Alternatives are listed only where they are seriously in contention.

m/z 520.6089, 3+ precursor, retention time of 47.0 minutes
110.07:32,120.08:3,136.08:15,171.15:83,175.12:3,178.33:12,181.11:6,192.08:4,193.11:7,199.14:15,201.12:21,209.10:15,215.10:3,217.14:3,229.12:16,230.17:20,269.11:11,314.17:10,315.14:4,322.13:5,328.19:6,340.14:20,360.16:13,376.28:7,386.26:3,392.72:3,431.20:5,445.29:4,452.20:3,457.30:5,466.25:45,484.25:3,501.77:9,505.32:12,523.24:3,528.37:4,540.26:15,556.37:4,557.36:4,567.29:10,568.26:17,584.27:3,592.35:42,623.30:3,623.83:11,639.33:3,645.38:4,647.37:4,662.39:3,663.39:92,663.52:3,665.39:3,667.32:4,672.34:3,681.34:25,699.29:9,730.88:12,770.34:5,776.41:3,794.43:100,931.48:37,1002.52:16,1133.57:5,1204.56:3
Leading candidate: VVDLMAHMASK(+229.16)E
Confidence: very strong
Modifications: a TMT 6/10/11-plex tag on K11 | Molecular formula: C64[13C]4H115N16[15N]O20S2 | Calculated mass: 1558.8050 Da | Bond coverage: 10 of 11 | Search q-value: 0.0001 | Taxon: Homo sapiens | Order taken from the database: K11-E12
Peaks accounted for: imm H (110.07); a2 (171.15); internal AH-28 (181.11); b2 (199.14); internal DL-28 (201.12); internal AH (209.10); internal VD (215.10); internal DL (229.12); tag ion (230.17); internal HM (269.11); b3 (314.17); internal VDL (328.19); internal MAH (340.14); internal DLM (360.16); internal DLMA (431.20); internal SK(+229.16) (445.29); y6(2+) (466.25); y7(2+) (501.77); y2 (505.32); y8(2+) (567.29); y3 (592.35); y9(2+) (623.83); y4-18 (645.38); internal MASK(+229.16) (647.37); y4 (663.39); y10-18(2+) (672.34); y10(2+) (681.34); y11(2+) (730.88); y5 (794.43); y6 (931.48); y7 (1002.52); y8 (1133.57)

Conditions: Species of origin: Homo sapiens. The sample: material: cultured cells. Protease used: trypsin. The fragmentation method was HCD, and the measurements were made on Orbitrap Fusion Lumos.